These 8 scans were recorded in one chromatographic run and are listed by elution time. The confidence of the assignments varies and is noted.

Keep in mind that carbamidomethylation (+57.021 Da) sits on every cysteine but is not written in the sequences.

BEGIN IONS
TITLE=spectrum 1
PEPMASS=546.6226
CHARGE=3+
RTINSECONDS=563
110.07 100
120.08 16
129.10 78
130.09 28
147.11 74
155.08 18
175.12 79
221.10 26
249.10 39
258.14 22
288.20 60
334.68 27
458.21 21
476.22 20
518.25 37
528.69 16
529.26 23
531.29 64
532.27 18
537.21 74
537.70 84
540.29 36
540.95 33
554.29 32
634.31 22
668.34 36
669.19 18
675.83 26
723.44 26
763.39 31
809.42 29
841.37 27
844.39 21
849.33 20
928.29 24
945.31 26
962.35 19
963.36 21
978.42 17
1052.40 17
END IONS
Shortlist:
  IKRPIDCSHQN(deam)LR [0.65]
  another sequence or form [0.35]
Identified fragments:
- immonium H, 110.07
- y1, 175.12
- y2, 288.20
- y5++, 334.68
- y7++, 458.21
- y4, 531.29
- prec-NH3+++, 540.95
- b9++, 554.29
- y5, 668.34
- b11++, 675.83
- b6, 723.44

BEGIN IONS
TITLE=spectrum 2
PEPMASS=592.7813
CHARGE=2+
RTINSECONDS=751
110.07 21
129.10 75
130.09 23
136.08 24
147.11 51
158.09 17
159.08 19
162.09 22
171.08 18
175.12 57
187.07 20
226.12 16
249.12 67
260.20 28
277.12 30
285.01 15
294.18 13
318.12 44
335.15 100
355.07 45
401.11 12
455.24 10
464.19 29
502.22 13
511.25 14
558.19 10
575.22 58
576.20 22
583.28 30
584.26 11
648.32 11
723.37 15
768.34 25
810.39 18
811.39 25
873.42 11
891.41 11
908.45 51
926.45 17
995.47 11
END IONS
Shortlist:
  (+26)-YSGQEGDKFK [0.75]
  another sequence or form [0.25]
Identified fragments:
- y1-H2O, 129.10
- y1-NH3, 130.09
- immonium Y, 136.08
- y1, 147.11
- a1, 162.09
- a2, 249.12
- b2, 277.12
- y2, 294.18
- prec-NH3++, 584.26
- y6, 723.37
- y8-NH3, 891.41
- y8, 908.45
- y9, 995.47

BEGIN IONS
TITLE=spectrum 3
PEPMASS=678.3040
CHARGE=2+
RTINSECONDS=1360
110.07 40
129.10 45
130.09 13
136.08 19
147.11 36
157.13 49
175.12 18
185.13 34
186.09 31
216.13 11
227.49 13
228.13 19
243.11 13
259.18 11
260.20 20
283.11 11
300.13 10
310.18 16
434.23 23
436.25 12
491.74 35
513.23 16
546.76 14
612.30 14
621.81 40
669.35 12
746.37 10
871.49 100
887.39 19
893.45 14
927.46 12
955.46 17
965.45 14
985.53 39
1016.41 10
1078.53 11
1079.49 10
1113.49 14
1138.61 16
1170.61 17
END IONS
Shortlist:
  MMHSNMEALYK via the M+1 peak [0.85]
  another sequence or form [0.15]
Identified fragments:
- immonium H, 110.07
- y1-H2O, 129.10
- y1-NH3, 130.09
- immonium Y, 136.08
- y1, 147.11
- y2, 310.18
- y9++, 546.76
- y8, 955.46

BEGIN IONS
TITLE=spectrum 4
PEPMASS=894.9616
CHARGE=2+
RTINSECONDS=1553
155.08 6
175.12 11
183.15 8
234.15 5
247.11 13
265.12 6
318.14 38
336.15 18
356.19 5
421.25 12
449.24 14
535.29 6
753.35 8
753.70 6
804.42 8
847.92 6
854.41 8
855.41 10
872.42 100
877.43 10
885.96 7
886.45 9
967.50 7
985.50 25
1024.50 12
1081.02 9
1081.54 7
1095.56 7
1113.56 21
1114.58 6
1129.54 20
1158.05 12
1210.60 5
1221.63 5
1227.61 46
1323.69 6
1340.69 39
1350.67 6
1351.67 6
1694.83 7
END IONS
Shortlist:
  YTAILNQIP(ox)SHSSSVR [0.70]
  another sequence or form [0.30]
Identified fragments:
- y1, 175.12
- b2-H2O, 247.11
- b2, 265.12
- b3-H2O, 318.14
- b3, 336.15
- internal-LNQ, 356.19
- a4, 421.25
- b4, 449.24
- y5, 535.29
- b7, 804.42
- y8-H2O, 854.41
- y8, 872.42
- prec-H2O++, 885.96
- prec-NH3++, 886.45
- y9-H2O, 967.50
- y9, 985.50
- y10-H2O, 1095.56
- y10, 1113.56
- y11, 1227.61
- y12, 1340.69

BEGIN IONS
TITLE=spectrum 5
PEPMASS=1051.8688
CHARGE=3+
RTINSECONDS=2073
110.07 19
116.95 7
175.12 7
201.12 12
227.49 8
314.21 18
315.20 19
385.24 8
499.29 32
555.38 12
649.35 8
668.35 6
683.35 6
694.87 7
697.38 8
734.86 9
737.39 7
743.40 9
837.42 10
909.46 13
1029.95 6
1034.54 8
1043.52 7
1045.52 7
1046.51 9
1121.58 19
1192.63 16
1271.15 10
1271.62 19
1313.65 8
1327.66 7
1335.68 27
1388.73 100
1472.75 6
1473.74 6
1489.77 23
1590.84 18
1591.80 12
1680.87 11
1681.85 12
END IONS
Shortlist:
  RPSLNDDTLNEGVGLVHPSTTAEHIPSPAK via the M+1 peak [0.60]
  another sequence or form [0.40]
Identified fragments:
- immonium H, 110.07
- y2-NH3, 201.12
- y3, 315.20
- y5, 499.29
- y13++, 668.35
- b6, 683.35
- b14++, 734.86
- b17++, 909.46
- b20-NH3++, 1043.52
- prec-H2O+++, 1045.52
- b25++, 1327.66
- y13, 1335.68
- y14, 1472.75
- y14 13C, 1473.74
- b16, 1680.87

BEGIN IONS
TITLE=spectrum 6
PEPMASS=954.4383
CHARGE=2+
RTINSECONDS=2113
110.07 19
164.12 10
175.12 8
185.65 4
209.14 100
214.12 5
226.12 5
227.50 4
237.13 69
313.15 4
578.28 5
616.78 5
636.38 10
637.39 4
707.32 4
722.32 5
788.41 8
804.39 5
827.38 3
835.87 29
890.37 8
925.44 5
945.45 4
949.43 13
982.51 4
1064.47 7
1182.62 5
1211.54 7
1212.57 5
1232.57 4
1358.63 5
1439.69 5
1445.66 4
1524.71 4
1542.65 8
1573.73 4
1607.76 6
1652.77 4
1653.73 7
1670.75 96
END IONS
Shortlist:
  HVPGASFFDIEECRDK via the M+1 peak [0.90]
Identified fragments:
- immonium H, 110.07
- a2, 209.14
- internal-PGA, 226.12
- b2, 237.13
- internal-PGAS, 313.15
- y4, 578.28
- y5, 707.32
- y14++, 835.87
- y7, 949.43
- y8, 1064.47
- y9, 1211.54
- y11, 1445.66
- y14-H2O, 1652.77
- y14-NH3, 1653.73
- y14, 1670.75

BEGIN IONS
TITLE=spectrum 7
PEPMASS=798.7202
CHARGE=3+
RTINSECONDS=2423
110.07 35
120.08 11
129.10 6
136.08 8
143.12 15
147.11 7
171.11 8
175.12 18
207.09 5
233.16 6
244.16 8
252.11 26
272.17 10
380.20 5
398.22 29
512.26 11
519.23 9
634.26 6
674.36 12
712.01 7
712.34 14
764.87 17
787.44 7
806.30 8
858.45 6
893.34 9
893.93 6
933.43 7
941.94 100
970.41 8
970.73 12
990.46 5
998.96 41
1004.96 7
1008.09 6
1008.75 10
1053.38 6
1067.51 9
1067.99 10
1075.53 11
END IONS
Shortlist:
  FLHNPAADQGFVGCALGSNIQR, carrying a sodium ion in place of a proton (+21.982 Da) at an undetermined site [0.40]
  another sequence or form [0.60]
Identified fragments:
- immonium H, 110.07
- immonium F, 120.08
- internal-LG-CO, 143.12
- internal-LG, 171.11
- y1, 175.12
- a2, 233.16
- internal-HN, 252.11
- b3-H2O, 380.20
- b3, 398.22
- b4, 512.26
- y6, 674.36
- y7, 787.44
- y18-NH3++, 933.43
- y18++, 941.94
- y19-NH3++, 990.46
- y19++, 998.96
- y10, 1075.53

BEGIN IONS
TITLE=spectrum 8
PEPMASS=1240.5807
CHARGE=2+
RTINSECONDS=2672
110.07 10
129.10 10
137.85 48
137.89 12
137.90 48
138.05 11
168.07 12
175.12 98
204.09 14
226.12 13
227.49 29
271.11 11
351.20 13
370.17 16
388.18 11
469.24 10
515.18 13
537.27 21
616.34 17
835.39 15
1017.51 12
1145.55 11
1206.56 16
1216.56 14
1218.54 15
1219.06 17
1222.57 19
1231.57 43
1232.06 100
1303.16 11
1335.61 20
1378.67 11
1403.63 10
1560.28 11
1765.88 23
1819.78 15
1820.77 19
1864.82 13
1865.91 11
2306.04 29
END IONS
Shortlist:
  IAQLEEELEEEQGNTELVNDR, carrying a sodium ion in place of a proton (+21.982 Da) at an undetermined site [0.40]
  another sequence or form [0.60]
Identified fragments:
- y1, 175.12
- y5, 616.34
- b7, 835.39
- y9, 1017.51
- y10, 1145.55
- b10, 1206.56
- prec-H2O++, 1231.57
- prec-NH3++, 1232.06
- b11, 1335.61
- y12, 1403.63
- b16, 1864.82
- b20, 2306.04

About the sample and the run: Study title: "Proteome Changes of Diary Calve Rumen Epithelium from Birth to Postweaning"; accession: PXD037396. Organism(s): Bos taurus. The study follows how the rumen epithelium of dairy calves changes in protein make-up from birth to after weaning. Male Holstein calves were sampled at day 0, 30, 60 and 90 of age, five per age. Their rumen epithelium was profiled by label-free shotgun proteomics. Sample conditions: strain: Holstein; material: rumen epithelium. Protease for the digest: trypsin. The fragmentation method was HCD, and the measurements were made on Q Exactive HF.